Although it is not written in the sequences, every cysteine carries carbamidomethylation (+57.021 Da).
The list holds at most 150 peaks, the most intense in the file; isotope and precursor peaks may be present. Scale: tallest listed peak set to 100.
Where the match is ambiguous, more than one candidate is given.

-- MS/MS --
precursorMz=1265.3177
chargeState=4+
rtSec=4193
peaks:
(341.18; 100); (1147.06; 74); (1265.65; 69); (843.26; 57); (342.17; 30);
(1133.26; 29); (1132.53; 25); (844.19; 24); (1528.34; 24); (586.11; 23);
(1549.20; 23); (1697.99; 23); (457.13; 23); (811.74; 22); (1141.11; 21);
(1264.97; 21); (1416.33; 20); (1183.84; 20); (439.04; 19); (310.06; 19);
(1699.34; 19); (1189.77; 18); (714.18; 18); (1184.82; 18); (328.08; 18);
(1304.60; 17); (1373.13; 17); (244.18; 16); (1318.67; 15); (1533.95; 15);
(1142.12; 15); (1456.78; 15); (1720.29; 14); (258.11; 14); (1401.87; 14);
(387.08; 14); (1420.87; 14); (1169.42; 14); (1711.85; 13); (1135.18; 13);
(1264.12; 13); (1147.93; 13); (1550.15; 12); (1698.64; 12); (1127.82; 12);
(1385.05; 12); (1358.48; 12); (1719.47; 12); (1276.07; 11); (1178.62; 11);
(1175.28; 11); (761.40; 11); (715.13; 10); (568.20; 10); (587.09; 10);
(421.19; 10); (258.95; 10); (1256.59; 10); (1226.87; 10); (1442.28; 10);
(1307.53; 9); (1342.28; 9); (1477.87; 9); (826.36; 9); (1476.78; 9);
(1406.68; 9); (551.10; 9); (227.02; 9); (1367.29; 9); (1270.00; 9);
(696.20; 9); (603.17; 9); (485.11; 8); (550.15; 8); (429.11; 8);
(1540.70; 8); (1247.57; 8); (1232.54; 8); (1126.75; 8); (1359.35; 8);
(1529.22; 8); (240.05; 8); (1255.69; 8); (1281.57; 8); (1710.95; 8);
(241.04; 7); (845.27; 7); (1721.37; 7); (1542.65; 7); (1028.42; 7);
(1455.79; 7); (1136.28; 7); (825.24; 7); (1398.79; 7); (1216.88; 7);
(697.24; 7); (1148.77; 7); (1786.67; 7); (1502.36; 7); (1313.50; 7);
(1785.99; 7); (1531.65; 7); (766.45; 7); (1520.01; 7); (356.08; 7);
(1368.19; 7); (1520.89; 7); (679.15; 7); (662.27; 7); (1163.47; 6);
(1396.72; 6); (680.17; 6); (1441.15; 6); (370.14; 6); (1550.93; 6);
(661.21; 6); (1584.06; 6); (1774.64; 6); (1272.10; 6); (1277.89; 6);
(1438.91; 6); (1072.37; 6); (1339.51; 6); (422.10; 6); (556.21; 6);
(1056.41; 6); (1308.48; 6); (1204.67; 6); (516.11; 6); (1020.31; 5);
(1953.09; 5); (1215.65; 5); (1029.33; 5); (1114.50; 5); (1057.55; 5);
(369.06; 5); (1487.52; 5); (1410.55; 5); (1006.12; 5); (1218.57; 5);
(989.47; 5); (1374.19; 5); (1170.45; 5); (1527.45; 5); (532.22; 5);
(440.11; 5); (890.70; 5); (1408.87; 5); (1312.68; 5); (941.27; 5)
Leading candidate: unassigned

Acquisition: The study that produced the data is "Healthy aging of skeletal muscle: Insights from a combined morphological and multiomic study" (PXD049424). Sample from Homo sapiens. The sample: material: skeletal muscle biopsy; clinical group: healthy (no neuromuscular disorder); extract: whole tissue protein lysate, tryptic digest. Protease: trypsin. MS/MS on Orbitrap Fusion Lumos, fragmentation by HCD. Low-resolution MS/MS; allow 0.5 m/z on fragment masses.